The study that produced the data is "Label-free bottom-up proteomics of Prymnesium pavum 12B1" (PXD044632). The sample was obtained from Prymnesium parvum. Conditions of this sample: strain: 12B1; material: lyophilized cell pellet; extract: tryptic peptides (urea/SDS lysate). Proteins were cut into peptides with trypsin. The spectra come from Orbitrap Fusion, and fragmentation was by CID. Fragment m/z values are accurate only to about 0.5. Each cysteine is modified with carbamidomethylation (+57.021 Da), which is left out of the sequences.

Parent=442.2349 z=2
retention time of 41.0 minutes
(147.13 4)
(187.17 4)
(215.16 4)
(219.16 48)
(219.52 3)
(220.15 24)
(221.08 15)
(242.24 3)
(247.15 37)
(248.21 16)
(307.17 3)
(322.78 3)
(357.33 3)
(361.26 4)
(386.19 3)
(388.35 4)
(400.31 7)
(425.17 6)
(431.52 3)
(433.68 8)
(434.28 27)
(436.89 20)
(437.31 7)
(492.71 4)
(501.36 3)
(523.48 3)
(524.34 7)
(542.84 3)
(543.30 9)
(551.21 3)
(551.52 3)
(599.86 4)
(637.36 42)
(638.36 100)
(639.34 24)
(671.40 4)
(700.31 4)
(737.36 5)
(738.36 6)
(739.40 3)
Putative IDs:
- FVNGYGVK	probable, 90%
PTMs: none | Error: -5.3 ppm | Intensity explained: 56% | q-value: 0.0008 | Order not shown by the fragments: F1-V2, G4-G6
Marked peaks:
(147.13 4) <y1>
(187.17 4) <n/a>
(215.16 4) <n/a>
(219.16 48) <a2>
(219.52 3) <n/a>
(220.15 24) <n/a>
(221.08 15) <n/a>
(242.24 3) <n/a>
(247.15 37) <b2>
(248.21 16) <n/a>
(307.17 3) <n/a>
(322.78 3) <n/a>
(357.33 3) <n/a>
(361.26 4) <b3>
(386.19 3) <n/a>
(388.35 4) <n/a>
(400.31 7) <b4-18>
(425.17 6) <n/a>
(431.52 3) <n/a>
(433.68 8) <n/a>
(434.28 27) <n/a>
(436.89 20) <n/a>
(437.31 7) <n/a>
(492.71 4) <n/a>
(501.36 3) <n/a>
(523.48 3) <n/a>
(524.34 7) <n/a>
(542.84 3) <n/a>
(543.30 9) <n/a>
(551.21 3) <n/a>
(551.52 3) <n/a>
(599.86 4) <n/a>
(637.36 42) <y6>
(638.36 100) <b6>
(639.34 24) <b6 13C>
(671.40 4) <n/a>
(700.31 4) <n/a>
(737.36 5) <b7>
(738.36 6) <n/a>
(739.40 3) <n/a>